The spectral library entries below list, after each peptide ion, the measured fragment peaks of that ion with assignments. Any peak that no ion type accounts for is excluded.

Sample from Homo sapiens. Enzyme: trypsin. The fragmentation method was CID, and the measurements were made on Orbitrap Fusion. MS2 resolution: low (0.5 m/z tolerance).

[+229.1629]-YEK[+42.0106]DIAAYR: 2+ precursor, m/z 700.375
321.18:4.3 = y(2)-NH3
365.32:2.7 = a(1)
392.28:3.6 = y(3)-NH3
393.34:7.8 = b(1)
409.18:2.1 = y(3)
494.41:3.1 = a(2)
522.27:14.7 = b(2)
593.30:85.7 = y(5)
594.21:8.9 = y(5) iso1
664.44:4.2 = a(3)
708.39:3.0 = y(6)
807.45:100.0 = b(4)
878.47:14.1 = y(7)
920.43:9.7 = b(5)
991.60:14.0 = b(6)
1007.68:12.8 = y(8)
1062.63:20.0 = b(7)
1225.82:8.4 = b(8)
Certainty: 99%

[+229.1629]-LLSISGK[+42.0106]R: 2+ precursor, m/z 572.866
175.20:8.3 = y(1)
315.18:32.0 = a(1)
328.23:5.9 = y(2)-NH3
343.23:57.9 = b(1)
385.17:11.4 = y(3)-NH3
402.26:9.3 = y(3)
428.21:8.5 = a(2)
456.32:43.7 = b(2)
457.26:1.3 = b(2) iso1
472.22:10.4 = y(4)-NH3
473.32:4.4 = y(4)-NH3 iso1
489.18:20.6 = y(4)
543.23:37.5 = b(3)
563.88:61.2 = prec-H2O 2+
602.37:12.5 = y(5)
638.40:17.3 = b(4)-H2O
656.41:28.8 = b(4)
657.39:2.7 = b(4) iso1
689.39:65.2 = y(6)
725.41:3.4 = b(5)-H2O
743.45:36.4 = b(5)
782.50:5.0 = b(6)-H2O
800.49:19.1 = b(6)
801.38:4.6 = b(6) iso1
802.40:100.0 = y(7)
803.38:7.6 = y(7) iso1
942.55:3.5 = a(7)
970.60:30.9 = b(7)
Certainty: 99%

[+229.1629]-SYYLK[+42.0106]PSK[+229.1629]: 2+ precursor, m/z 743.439
317.26:6.2 = b(1)
376.29:19.1 = y(1)
452.25:5.5 = a(2)
463.27:4.9 = y(2)
480.14:12.9 = b(2)
560.29:100.0 = y(3)
561.30:6.4 = y(3) iso1
615.28:8.3 = a(3)
643.44:30.5 = b(3)
728.51:25.6 = a(4)
730.61:42.7 = y(4)
734.44:43.4 = prec-H2O 2+
756.39:17.5 = b(4)
843.49:14.7 = y(5)
844.57:4.2 = y(5) iso1
926.59:81.6 = b(5)
1006.74:13.3 = y(6)
1110.52:4.8 = b(7)
1169.79:7.9 = y(7)
Certainty: 99%

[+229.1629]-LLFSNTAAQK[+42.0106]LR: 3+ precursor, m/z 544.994
288.11:15.7 = y(2)
329.09:8.7 = y(5) 2+
364.80:10.8 = y(6) 2+
415.23:8.7 = y(7) 2+
453.42:54.2 = b(6) 2+
458.14:21.4 = y(3)
459.27:7.1 = y(3) iso1
488.87:49.3 = b(7) 2+
524.39:100.0 = b(8) 2+
539.09:72.3 = prec-H2O 3+
586.25:30.4 = y(4)
587.27:9.4 = y(4) iso1
603.44:9.1 = b(3)
657.32:55.2 = y(5)
658.50:24.8 = y(5) iso1
664.38:8.5 = b(10)-H2O 2+
673.58:58.3 = b(10) 2+
690.24:5.3 = b(4)
728.38:14.2 = y(6)
729.74:22.8 = b(11) 2+
804.42:8.8 = b(5)
Certainty: 99%